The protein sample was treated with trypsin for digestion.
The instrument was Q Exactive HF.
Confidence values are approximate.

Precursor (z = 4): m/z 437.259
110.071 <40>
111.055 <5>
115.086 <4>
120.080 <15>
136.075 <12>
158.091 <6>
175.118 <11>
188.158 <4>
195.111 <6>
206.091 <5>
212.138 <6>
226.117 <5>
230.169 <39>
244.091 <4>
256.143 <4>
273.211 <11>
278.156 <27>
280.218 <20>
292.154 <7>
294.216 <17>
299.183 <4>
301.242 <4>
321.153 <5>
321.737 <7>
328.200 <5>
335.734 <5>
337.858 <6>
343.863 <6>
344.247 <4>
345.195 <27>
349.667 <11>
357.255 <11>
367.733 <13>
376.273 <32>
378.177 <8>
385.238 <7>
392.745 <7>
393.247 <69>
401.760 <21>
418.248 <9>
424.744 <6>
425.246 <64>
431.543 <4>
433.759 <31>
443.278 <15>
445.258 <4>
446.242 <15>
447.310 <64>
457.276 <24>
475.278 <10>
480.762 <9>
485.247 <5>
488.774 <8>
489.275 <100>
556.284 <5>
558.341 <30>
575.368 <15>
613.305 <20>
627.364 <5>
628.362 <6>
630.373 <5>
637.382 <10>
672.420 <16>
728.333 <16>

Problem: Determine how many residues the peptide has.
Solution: 9 residues in total.

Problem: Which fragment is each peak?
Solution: 230.169: whole tag, 294.216: b1++, 328.200: y4-NH3++, 367.733: b2++, 376.273: y1+, 385.238: y5++, 425.246: b3++, 447.310: y2+, 480.762: b4-NH3++, 489.275: b4++, 558.341: y3-NH3+, 575.368: y3+, 672.420: y4+

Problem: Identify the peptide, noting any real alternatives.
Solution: [TMT6plex]-K[TMT6plex]M[Oxidation]DQPPQAK[TMT6plex] 99%

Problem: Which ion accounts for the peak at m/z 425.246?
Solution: The ion b3++ accounts for m/z 425.246: the first 3 residues (KMD), charge 2+.

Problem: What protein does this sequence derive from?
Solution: Heat shock 70 kDa protein 4 (Hspa4, O88600, Rattus norvegicus), residues 560 to 568.

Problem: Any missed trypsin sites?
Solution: Yes, 1; the enzyme did not cut after K1.